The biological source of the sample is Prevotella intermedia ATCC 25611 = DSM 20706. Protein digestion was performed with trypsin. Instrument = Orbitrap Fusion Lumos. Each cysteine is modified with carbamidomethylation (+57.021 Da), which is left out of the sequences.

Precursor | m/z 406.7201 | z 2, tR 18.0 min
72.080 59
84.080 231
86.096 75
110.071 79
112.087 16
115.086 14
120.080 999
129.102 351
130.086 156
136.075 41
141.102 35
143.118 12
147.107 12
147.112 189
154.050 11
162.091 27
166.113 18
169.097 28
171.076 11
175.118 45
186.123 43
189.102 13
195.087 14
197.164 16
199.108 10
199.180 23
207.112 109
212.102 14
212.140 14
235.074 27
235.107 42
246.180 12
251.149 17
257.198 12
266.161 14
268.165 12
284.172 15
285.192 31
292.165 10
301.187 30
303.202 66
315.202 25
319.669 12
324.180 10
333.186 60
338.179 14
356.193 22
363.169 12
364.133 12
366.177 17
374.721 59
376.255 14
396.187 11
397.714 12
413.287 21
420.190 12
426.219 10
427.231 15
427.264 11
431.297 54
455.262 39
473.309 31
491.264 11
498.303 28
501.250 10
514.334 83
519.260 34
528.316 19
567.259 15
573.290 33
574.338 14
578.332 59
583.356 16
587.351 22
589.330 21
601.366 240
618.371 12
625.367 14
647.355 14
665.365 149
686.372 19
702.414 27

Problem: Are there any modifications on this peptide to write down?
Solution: The answer is yes: oxidation on M3.

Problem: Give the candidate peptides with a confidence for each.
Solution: FSM[+15.9949]KGVK - high

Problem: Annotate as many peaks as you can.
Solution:
| m/z | ion |
|---|---|
| 120.080 | imm F |
| 129.102 | y(1)-H2O |
| 601.366 | y(6)-CH4SO |
| 84.080 | imm K-NH3 |
| 147.112 | y(1) |
| 130.086 | y(1)-NH3 |
| 665.365 | y(6) |
| 207.112 | a(2) |
| 514.334 | y(5)-CH4SO |
| 303.202 | y(3) |
| 333.186 | y(6)^2 |
| 578.332 | y(5) |
| 374.721 | precursor-CH4SO^2 |
| 72.080 | imm V |
| 431.297 | y(4) |
| 186.123 | internal KG |
| 235.107 | b(2) |
| 285.192 | y(3)-H2O |
| 301.187 | y(6)-CH4SO^2 |
| 235.074 | internal SM[+15.9949] |
| 413.287 | y(4)-H2O |
| 567.259 | b(5) |
| 647.355 | y(6)-H2O |
| 420.190 | internal SM[+15.9949]KG |
| 246.180 | y(2) |
| 363.169 | internal SM[+15.9949]K |
| 397.714 | precursor-H2O^2 |
| 364.133 | b(3)-H2O |
| 324.180 | y(6)-H2O^2 |